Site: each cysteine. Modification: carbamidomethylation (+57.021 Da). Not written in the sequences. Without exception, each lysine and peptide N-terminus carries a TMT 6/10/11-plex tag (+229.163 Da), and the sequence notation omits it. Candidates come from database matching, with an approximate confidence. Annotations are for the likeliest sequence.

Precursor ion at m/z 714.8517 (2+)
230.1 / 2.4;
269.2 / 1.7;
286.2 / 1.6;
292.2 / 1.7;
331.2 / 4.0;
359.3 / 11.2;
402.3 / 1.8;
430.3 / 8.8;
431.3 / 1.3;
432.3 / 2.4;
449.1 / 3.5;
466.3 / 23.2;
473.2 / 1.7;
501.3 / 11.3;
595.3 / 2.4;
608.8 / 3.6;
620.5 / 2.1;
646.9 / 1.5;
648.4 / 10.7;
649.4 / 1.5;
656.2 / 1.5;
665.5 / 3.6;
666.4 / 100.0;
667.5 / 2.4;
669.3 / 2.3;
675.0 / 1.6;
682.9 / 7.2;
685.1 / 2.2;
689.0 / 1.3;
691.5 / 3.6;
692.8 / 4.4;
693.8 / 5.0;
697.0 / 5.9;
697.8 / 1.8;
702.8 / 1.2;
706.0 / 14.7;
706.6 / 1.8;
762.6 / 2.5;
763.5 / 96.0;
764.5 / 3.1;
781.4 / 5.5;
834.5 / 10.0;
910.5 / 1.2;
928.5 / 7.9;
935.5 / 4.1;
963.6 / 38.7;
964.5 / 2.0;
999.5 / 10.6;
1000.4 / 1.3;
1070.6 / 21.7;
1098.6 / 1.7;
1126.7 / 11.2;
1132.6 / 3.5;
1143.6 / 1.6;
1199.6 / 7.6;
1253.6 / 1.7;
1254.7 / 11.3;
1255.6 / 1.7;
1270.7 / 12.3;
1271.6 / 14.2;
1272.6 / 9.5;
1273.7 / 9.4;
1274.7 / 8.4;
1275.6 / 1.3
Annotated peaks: y_5 (666.4) | b_5 (763.5) | b_7 (963.6) | y_3 (466.3) | y_9 (1070.6) | parent-H2O²⁺ (706.0) | b_9 (1254.7) | b_3 (501.3) | b_8 (1126.7) | b_1 (359.3) | b_4 (648.4) | y_8 (999.5) | b_6 (834.5) | b_2 (430.3) | y_7 (928.5) | y_6 (781.4) | a_7 (935.5) | a_1 (331.2) | b_5 13C (764.5) | y_5 13C (667.5) | y_4 (595.3) | a_4 (620.5) | b_7 13C (964.5) | b_9 13C (1255.6) | b_2 13C (431.3) | y_8 13C (1000.4)
Best candidate: EAAFDAEYQR (confidence 0.99)
Modified residues: only the fixed ones | Error: +0.3 ppm | Share of listed intensity explained: 75% | Protein: EP300-interacting inhibitor of differentiation 2 (EID2, Q8N6I1) | Position in protein: 189-198 | Organism: Homo sapiens | Observed mass: 1427.689 Da

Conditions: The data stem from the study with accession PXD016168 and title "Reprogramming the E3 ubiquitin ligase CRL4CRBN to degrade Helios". Sample source (organism): Homo sapiens. Sample details: run type: fraction series; strain: Jurkat; material: cells; health: T-cell acute lymphoblastic leukemia cell line; time: 4 hours; tmt channels: vehicle (DMSO) x3, ALV1 1 µM, ALV2 1 µM; fraction: 14. Proteins were digested with trypsin. The mass spectrometer used was Orbitrap Fusion Lumos, with CID as the fragmentation method. Fragment masses are of low resolution, good to about 0.5 m/z.